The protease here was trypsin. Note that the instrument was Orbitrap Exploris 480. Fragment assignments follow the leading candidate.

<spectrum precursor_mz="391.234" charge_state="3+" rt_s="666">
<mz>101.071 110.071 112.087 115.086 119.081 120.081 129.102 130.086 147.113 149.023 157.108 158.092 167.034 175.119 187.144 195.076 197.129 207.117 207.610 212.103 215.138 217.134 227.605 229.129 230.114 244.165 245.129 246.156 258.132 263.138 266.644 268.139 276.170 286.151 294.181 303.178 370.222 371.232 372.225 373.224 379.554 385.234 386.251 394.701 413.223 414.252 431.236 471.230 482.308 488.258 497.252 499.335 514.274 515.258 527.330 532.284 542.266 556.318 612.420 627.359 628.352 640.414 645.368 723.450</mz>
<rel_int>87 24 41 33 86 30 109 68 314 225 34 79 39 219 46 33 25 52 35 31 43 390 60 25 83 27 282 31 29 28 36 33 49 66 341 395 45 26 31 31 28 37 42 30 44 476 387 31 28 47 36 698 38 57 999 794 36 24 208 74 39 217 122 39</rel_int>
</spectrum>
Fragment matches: y1 = 175.119, y2 = 246.156, y3 = 303.178, y4 = 431.236, y5 = 532.284, y5^2 = 266.644, y6 = 645.368, b5 = 527.330, b6 = 640.414, b7^2 = 371.232, y1-18 = 157.108, y1-17 = 158.092, y2-17 = 229.129, y3-17 = 286.151, y4-18 = 413.223, y4-17^2 = 207.610, y5-18 = 514.274, y5-17 = 515.258, y5-17^2 = 258.132, y6-18 = 627.359, b2-17^2 = 120.081, b7-18 = 723.450, a5 = 499.335, a6 = 612.420, precursor-18^3 = 385.234, int(IT-28) = 187.144, int(IT-18) = 197.129, int(TQ-18) = 212.103, int(IT) = 215.138, int(TQ) = 230.114, imm(Q) = 101.071, imm(R-17) = 112.087
Candidate: RVTGIITQGAR
How sure: 99%
Formula: C49H90N18O15
Calculated mass: 1170.6833 Da
Cleavages seen: 6 of 10
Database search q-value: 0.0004
Residues whose order the peaks leave open: R1-I5